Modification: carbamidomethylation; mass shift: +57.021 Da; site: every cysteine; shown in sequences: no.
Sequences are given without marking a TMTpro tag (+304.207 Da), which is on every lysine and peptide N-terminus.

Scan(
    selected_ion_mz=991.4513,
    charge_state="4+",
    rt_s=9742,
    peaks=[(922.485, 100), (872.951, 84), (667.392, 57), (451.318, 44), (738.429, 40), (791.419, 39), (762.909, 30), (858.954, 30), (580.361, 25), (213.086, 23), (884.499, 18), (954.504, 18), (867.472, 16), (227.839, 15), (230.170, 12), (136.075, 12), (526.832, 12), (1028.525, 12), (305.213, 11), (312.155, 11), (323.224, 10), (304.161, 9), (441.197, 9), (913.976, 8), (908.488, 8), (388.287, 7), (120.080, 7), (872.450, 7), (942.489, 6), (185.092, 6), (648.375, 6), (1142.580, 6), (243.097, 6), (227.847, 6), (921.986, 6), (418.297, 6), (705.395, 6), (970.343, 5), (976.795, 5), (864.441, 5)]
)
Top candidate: LKSDNENDGYVPDVEM[Oxidation]S[Phospho]DS[Phospho]ESEASEK
Posterior probability: 0.85
Precursor mass error: +6.0 ppm
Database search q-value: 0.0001
Protein: Protein Jade-1 (JADE1, Q6IE81)
Measured neutral mass: 3961.776 Da
Residues the ladder does not order: K2-D4, N5-E6, P12-D13, V14-E15, M16-E20
Labelled peaks: b11^2 (922.485) | b10^2 (872.951) | y3 (667.392) | y1 (451.318) | y4 (738.429) | b9^2 (791.419) | b8^2 (762.909) | y2 (580.361) | internal PD (213.086) | y6 (954.504) | y5 (867.472) | imm(Y) (136.075) | b4^2 (526.832) | b13^2 (1028.525) | cleaved tag (305.213) | internal VPD (312.155) | internal PDVE (441.197) | b11-17^2 (913.976) | internal PD-28 (185.092) | b6^2 (648.375) | b15^2 (1142.580) | b1 (418.297) | b7^2 (705.395) | b10-17^2 (864.441)

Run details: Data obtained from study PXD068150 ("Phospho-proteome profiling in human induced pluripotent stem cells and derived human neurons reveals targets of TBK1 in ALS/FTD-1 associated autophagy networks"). Organism: Homo sapiens. The sample: method: TMTpro 18-plex, Orbitrap HCD MS2. The protease used was trypsin. Fragmentation was carried out by HCD.